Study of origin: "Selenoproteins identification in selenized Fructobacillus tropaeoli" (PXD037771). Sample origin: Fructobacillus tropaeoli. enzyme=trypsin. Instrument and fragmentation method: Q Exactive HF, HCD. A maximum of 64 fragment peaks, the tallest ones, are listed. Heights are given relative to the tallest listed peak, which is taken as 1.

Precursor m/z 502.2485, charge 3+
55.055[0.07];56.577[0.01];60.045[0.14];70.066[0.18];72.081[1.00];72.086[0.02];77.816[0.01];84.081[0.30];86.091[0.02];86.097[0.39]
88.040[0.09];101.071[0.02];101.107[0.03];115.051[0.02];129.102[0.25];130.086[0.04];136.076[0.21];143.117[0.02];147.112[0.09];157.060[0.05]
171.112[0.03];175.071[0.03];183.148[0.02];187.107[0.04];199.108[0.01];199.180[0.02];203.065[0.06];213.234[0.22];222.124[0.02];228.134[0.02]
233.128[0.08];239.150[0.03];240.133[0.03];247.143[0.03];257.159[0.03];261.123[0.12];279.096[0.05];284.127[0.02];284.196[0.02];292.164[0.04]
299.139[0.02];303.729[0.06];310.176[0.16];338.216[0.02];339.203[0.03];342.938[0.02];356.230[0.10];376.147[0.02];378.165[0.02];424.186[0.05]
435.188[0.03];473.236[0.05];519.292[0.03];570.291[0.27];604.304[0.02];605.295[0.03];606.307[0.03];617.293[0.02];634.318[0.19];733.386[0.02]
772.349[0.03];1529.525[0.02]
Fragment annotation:
- immonium S, 60.045
- immonium P, 70.066
- immonium V, 72.081
- immonium K-NH3, 84.081
- immonium D, 88.040
- immonium Q, 101.071
- a1, 101.107
- y1-H2O, 129.102
- y1-NH3, 130.086
- immonium Y, 136.076
- y1, 147.112
- SD-CO internal, 175.071
- VS internal, 187.107
- SD internal, 203.065
- QV internal, 228.134
- PY-CO internal, 233.128
- b2-H2O, 239.150
- b2-NH3, 240.133
- b2, 257.159
- PY internal, 261.123
- YD internal, 279.096
- y2-H2O, 292.164
- y2, 310.176
- b3-H2O, 338.216
- b3-NH3, 339.203
- b3, 356.230
- DPY internal, 376.147
- y6-NH3^2+, 378.165
- PYY internal, 424.186
- y3, 473.236
- b4, 519.292
- y4, 570.291
- b5-NH3, 617.293
- b5, 634.318
- b6, 733.386
- y6, 772.349
Possible peptides:
  KQVYDVSDPYYK, 0.99
Mass error: -0.6 ppm
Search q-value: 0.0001